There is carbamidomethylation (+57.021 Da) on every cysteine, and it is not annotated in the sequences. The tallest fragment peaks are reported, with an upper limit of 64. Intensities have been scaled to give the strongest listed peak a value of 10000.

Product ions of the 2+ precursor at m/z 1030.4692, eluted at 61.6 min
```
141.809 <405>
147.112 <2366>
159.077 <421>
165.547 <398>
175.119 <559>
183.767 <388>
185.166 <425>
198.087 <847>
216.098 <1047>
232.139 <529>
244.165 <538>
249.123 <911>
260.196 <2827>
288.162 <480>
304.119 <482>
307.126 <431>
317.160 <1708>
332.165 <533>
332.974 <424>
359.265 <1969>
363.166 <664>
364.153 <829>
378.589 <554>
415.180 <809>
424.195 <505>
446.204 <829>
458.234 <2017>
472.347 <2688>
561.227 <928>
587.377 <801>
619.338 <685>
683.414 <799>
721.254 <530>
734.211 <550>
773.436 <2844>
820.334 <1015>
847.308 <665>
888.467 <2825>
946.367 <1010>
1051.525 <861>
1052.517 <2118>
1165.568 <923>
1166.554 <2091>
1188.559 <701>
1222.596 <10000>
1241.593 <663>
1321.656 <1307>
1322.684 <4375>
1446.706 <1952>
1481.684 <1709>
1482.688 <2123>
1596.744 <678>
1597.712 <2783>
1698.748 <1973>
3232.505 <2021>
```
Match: GGTFTDCVGNYN(+0.98)GEDIVIK, 0.99
Mods: deamidation on N12 | Molecular formula: C88H134N22O33S | Theoretical neutral mass: 2058.9204 Da | Error: +1.7 ppm | Explained intensity: 55% | Source protein: 5-oxoprolinase (SMACR_03136, A0A8S8ZXX1) | Protein positions: 17-35 | Taxon: Sordaria macrospora | Observed mass: 2058.924 Da | Order taken from the database: G1-T3, T5-D6, G13-E14
Labelled peaks:
m/z 1222.596: y11
m/z 773.436: y7
m/z 260.196: y2
m/z 888.467: y8
m/z 472.347: y4
m/z 147.112: y1
m/z 1482.688: y13 M+1
m/z 359.265: y3
m/z 1481.684: y13
m/z 1321.656: y12
m/z 216.098: b3
m/z 820.334: b8-18
m/z 561.227: b6-18
m/z 1165.568: y10
m/z 249.123: int. TF
m/z 1051.525: y9
m/z 198.087: b3-18
m/z 446.204: b5-18
m/z 415.180: int. GEDI
m/z 587.377: y5
m/z 363.166: b4
m/z 721.254: b7-18
m/z 159.077: int. GT

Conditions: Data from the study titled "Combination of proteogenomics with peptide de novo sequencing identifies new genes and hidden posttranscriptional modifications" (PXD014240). Origin (species): Sordaria macrospora. Sample details: strain: R19027 (wild type); genotype: wild type; genome: PRJNA391581; material: mycelium; time: 7 days; medium: BMM liquid medium; method: trypsin digestion, pH 8. Digestion: trypsin.